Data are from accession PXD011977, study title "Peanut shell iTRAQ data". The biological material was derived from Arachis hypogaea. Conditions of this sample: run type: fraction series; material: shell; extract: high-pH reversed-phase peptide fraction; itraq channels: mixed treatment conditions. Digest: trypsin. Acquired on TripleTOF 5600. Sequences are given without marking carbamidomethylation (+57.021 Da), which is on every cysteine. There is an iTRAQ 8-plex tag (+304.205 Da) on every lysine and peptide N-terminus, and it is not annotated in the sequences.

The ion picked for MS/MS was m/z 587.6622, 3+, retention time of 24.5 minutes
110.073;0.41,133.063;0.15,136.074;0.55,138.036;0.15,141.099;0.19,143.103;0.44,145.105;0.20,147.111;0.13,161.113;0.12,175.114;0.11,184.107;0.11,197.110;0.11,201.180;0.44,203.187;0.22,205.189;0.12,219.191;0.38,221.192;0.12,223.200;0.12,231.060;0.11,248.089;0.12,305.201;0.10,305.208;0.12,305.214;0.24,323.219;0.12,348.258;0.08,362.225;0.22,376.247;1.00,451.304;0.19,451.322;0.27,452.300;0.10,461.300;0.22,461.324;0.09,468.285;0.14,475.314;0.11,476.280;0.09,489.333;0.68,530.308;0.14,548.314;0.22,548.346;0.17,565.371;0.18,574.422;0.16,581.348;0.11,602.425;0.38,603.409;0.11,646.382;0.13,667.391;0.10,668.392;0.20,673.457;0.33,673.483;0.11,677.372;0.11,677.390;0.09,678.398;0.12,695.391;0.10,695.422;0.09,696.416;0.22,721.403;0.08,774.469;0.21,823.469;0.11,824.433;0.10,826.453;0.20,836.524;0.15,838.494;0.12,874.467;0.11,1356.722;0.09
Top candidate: ALIAYTQMNK
Confidence in the match: 0.99
Modified residues: only the fixed ones
Elemental formula: C65[13C]14H133N19[15N]2O21S
Calculated monoisotopic mass: 1760.0116 Da
Explained intensity: 38%
Backbone bonds with an ion: 9 of 9
Protein's organism: Arachis hypogaea
Residues the ladder does not order: none
Assignments:
110.073;0.41 = unknown,133.063;0.15 = unknown,136.074;0.55 = immonium Y,138.036;0.15 = unknown,141.099;0.19 = unknown,143.103;0.44 = unknown,145.105;0.20 = unknown,147.111;0.13 = unknown,161.113;0.12 = unknown,175.114;0.11 = unknown,184.107;0.11 = unknown,197.110;0.11 = unknown,201.180;0.44 = unknown,203.187;0.22 = unknown,205.189;0.12 = unknown,219.191;0.38 = unknown,221.192;0.12 = unknown,223.200;0.12 = unknown,231.060;0.11 = unknown,248.089;0.12 = unknown,305.201;0.10 = unknown,305.208;0.12 = unknown,305.214;0.24 = whole tag,323.219;0.12 = unknown,348.258;0.08 = a1,362.225;0.22 = unknown,376.247;1.00 = b1,451.304;0.19 = unknown,451.322;0.27 = y1,452.300;0.10 = unknown,461.300;0.22 = unknown,461.324;0.09 = a2,468.285;0.14 = unknown,475.314;0.11 = unknown,476.280;0.09 = unknown,489.333;0.68 = b2,530.308;0.14 = unknown,548.314;0.22 = unknown,548.346;0.17 = y2-NH3,565.371;0.18 = y2,574.422;0.16 = a3,581.348;0.11 = unknown,602.425;0.38 = b3,603.409;0.11 = unknown,646.382;0.13 = unknown,667.391;0.10 = unknown,668.392;0.20 = unknown,673.457;0.33 = b4,673.483;0.11 = unknown,677.372;0.11 = unknown,677.390;0.09 = unknown,678.398;0.12 = y3-H2O,695.391;0.10 = unknown,695.422;0.09 = unknown,696.416;0.22 = y3,721.403;0.08 = unknown,774.469;0.21 = unknown,823.469;0.11 = unknown,824.433;0.10 = y4,826.453;0.20 = unknown,836.524;0.15 = b5,838.494;0.12 = unknown,874.467;0.11 = unknown,1356.722;0.09 = unknown